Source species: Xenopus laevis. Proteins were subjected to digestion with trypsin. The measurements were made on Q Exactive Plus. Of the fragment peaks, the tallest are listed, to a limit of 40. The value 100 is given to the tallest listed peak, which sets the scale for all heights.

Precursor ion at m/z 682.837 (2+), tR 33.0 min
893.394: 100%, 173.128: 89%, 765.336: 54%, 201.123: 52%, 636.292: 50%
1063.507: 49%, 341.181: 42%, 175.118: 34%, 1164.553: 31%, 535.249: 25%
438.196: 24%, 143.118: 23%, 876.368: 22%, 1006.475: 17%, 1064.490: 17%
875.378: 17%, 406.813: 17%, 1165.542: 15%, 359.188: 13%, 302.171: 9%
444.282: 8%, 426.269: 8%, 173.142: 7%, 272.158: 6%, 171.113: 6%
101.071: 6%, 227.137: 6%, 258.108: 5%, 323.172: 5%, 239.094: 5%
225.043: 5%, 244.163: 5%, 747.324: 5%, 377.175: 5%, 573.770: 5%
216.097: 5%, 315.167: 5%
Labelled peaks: y1 175.118, y3 377.175, y5 535.249, y6 636.292, y7 765.336, y8 893.394, y9 1006.475, y10 1063.507, y11 1164.553, b2 201.123, b3 302.171, b4 359.188, y7-H2O 747.324, y8-H2O 875.378, y8-NH3 876.368, y8-H2O 2+ 438.196, y11-H2O 2+ 573.770, b4-H2O 341.181, a2 173.128, GI-CO internal 143.118, GI internal 171.113, QE internal 258.108, LTG internal 272.158, immonium Q 101.071
Peptide call: SLTGIQETGTSDR (confident, 99%)
PTMs: none; Calculated mass: 1363.6579 Da; Bonds covered: 9 of 12; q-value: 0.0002; Order taken from the database: S1-L2, G9-T10, S11-D12